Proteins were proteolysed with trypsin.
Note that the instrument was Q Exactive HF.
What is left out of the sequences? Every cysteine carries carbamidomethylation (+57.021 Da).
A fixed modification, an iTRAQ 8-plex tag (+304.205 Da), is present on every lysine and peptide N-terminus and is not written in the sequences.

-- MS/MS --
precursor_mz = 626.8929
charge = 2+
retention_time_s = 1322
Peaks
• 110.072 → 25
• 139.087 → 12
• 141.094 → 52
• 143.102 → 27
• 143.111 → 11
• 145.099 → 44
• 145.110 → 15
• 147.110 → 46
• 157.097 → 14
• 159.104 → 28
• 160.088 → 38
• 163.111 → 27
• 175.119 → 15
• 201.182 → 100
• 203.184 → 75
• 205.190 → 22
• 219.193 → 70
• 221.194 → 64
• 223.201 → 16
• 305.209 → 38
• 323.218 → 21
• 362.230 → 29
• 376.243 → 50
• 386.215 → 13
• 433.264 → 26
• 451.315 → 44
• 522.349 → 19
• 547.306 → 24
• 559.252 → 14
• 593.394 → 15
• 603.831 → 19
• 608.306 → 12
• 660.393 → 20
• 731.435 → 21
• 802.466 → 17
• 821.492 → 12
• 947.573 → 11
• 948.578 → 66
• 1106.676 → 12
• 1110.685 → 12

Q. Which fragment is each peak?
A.
y1 +K	451.315
y2 +A	522.349
y3 +A	593.394
b1 +G	362.230
b2 +A	433.264
b3 +N	547.306
b4 +I	660.393
b5 +A	731.435
b6 +A	802.466
intact tag	305.209

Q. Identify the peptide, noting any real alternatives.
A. GANIAAK
Assignment confidence: confident

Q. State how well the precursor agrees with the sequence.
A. Calculation gives m/z 626.8953, hence an error of -3.8 ppm.